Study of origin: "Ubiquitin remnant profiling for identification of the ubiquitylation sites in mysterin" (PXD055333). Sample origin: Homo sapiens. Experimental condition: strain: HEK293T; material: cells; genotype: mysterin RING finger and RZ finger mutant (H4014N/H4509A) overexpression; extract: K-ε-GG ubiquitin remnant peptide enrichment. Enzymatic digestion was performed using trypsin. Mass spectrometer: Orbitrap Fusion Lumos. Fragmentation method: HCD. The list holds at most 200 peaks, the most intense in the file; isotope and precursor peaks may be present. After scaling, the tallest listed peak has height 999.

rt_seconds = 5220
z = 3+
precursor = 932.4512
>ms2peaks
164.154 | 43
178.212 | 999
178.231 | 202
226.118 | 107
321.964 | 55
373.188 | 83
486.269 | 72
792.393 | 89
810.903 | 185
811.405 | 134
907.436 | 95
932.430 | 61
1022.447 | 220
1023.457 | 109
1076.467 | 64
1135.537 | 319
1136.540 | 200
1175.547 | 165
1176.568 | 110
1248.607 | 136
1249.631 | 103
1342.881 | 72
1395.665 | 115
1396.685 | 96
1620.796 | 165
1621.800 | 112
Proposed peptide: GATGC[Carbamidomethyl]GK[GG]TTQVPQFILDDFIQNDR (fairly confident, 90%)
Intensity explained: 58%; Bonds covered: 8 of 23; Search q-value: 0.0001; Protein's organism: Homo sapiens; Residues the ladder does not order: G1-Q10, P12-Q13, F19-R24
Peak identities: 792.393: y6, 907.436: y7, 1022.447: y8, 1135.537: y9, 1248.607: y10, 1395.665: y11, 1620.796: y13, 810.903: y13++, 1076.467: b10, 1175.547: b11, 226.118: internal-PQ, 373.188: internal-PQF, 486.269: internal-PQFI, 811.405: y13++ isotope, 1023.457: y8 isotope, 1136.540: y9 isotope, 1621.800: y13 isotope